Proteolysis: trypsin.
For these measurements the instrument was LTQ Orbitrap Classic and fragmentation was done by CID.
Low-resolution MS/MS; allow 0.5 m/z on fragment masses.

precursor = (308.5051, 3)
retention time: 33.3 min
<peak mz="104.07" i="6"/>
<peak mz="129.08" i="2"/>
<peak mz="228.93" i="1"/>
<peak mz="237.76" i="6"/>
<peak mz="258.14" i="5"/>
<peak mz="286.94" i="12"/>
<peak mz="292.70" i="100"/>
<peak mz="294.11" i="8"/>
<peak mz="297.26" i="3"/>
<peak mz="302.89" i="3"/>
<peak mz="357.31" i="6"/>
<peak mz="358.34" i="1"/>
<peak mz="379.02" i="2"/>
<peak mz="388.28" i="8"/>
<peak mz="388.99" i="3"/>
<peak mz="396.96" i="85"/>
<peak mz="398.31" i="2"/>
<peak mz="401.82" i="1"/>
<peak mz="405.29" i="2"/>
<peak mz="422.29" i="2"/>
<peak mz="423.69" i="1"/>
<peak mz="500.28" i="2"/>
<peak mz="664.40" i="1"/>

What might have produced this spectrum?
#1 MKEIQFK (prob. 99%)

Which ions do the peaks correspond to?
mz,ion
129.08,y1-H2O
294.11,y2
396.96,y6²⁺
664.40,y5

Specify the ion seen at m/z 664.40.
The signal at m/z 664.40 corresponds to y5, namely the last 5 residues (EIQFK), charge 1+.

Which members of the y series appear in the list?
y2, y5 and y6.